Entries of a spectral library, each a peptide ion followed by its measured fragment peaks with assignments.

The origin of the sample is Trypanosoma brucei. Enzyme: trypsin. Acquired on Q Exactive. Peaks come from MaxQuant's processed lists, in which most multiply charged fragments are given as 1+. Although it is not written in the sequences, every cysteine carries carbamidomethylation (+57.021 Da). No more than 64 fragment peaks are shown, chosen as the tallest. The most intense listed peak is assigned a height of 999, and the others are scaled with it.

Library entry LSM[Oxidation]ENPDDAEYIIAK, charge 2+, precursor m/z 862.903
(120.048, 35)
(129.102, 134) y1-H2O
(130.065, 97)
(130.087, 51) y1-NH3
(136.076, 134) imm(Y)
(141.102, 140)
(147.113, 92) y1
(154.049, 28)
(155.116, 29)
(159.092, 74)
(159.113, 78)
(183.112, 46) b2-H2O
(187.108, 38)
(214.118, 31)
(218.150, 158) y2
(235.075, 86)
(244.093, 299)
(254.112, 29)
(263.087, 82)
(270.144, 29)
(272.176, 83)
(277.086, 155)
(300.171, 365)
(301.149, 78)
(325.151, 35)
(331.233, 126) y3
(343.162, 41)
(348.157, 41) b3
(357.176, 39)
(360.103, 93)
(364.116, 88) int(SM[Oxidation]E)
(369.193, 412)
(377.131, 283)
(386.195, 49)
(387.203, 357)
(391.128, 71) int(M[Oxidation]EN)
(430.192, 141)
(440.266, 93)
(444.318, 53) y4
(468.261, 193)
(477.201, 88) b4
(478.160, 37) int(SM[Oxidation]EN)
(528.193, 105) int(PDDAE)
(537.282, 27)
(546.205, 103)
(555.286, 35)
(563.233, 90)
(565.272, 31)
(583.287, 52)
(591.241, 32) b5
(691.252, 132) int(PDDAEY)
(729.359, 41)
(752.376, 37)
(752.493, 35)
(776.351, 28)
(804.337, 52)
(807.469, 40) y7
(828.444, 35)
(922.491, 39) y8
(999.549, 31)
(1037.505, 37) y9
(1134.569, 999) y10
(1248.596, 179) y11
(1497.742, 250)
ID confidence: confident, 99%

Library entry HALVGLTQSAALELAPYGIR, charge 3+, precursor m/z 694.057
(101.072, 186) imm(Q)
(110.072, 169) imm(H)
(120.081, 337)
(129.103, 206)
(130.087, 128)
(136.076, 287) imm(Y)
(147.113, 228)
(157.134, 93) int(AL-CO)
(159.077, 87) int(SA)
(159.092, 248)
(173.129, 169)
(175.120, 250) y1
(183.113, 106)
(185.129, 91) int(AL)
(197.129, 118) int(LT-H2O)
(198.088, 112) int(QS-H2O)
(201.124, 109)
(209.105, 96) b2
(212.103, 113) int(TQ-H2O)
(215.139, 145) int(LT)
(216.098, 133) int(QS)
(228.135, 323)
(230.114, 225) int(TQ)
(243.134, 117) int(LE)
(296.160, 93)
(299.136, 88)
(311.171, 120)
(316.167, 390)
(326.146, 121)
(329.181, 125)
(333.193, 219)
(341.219, 110) int(ALVG)
(344.160, 402)
(421.259, 85) b4
(439.230, 120)
(457.244, 322)
(518.275, 132)
(589.311, 285)
(591.364, 316) b6
(605.343, 999) y5
(674.401, 172) b7-H2O
(676.380, 712) y6
(691.413, 156)
(718.351, 255)
(789.464, 578) y7
(800.391, 115)
(803.471, 97)
(819.404, 272)
(871.480, 87) y17-NH3^2+
(889.490, 657) b9-H2O
(907.498, 212) b9
(918.507, 516) y8
(920.450, 141)
(960.530, 425) b10-H2O
(977.474, 136)
(978.513, 112)
(978.536, 90) b10
(1005.525, 97)
(1031.591, 286) y9
(1046.488, 161)
(1049.577, 704) b11
(1064.503, 201)
(1102.627, 146) y10
(1147.541, 199)
ID confidence: confident, 99%

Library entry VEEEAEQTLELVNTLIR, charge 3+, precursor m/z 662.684
(101.072, 133) imm(Q)
(102.056, 252) imm(E)
(104.053, 62)
(110.072, 75)
(115.087, 42)
(120.081, 334)
(129.102, 170)
(130.066, 44)
(130.087, 78)
(133.087, 45)
(136.077, 197)
(143.118, 221)
(147.113, 91)
(159.091, 150)
(169.134, 225)
(171.113, 112)
(173.129, 104)
(175.119, 460) y1
(185.129, 33)
(185.165, 107) int(LV-CO)
(187.144, 109) int(TL-CO)
(197.129, 98) int(TL-H2O)
(199.181, 77)
(201.088, 93) int(EA)
(201.124, 393) a2
(213.087, 46)
(213.161, 40) int(LV)
(215.139, 242) int(TL)
(217.136, 144)
(225.123, 38) int(LE-H2O)
(229.119, 339) b2
(241.082, 71) int(EE-H2O)
(242.151, 59)
(243.135, 141) int(LE)
(259.093, 97) int(EE)
(288.204, 144) y2
(301.187, 170)
(312.121, 37) int(EEA-H2O)
(330.132, 45) int(EEA)
(341.146, 39)
(358.160, 77) b3
(401.287, 42) y3
(441.163, 36)
(450.196, 67)
(458.701, 34)
(502.335, 175) y4
(558.242, 82) b5
(599.357, 135) y5-NH3
(616.380, 903) y5
(641.291, 79)
(687.283, 123) b6
(712.335, 108)
(715.448, 821) y6
(734.416, 95)
(756.388, 37)
(828.532, 695) y7
(898.379, 202) b8-H2O
(912.445, 90)
(916.386, 130) b8
(920.490, 113)
(939.555, 148) y8-H2O
(957.575, 999) y8
(1070.649, 141) y9
(1158.518, 35) b10
ID confidence: confident, 99%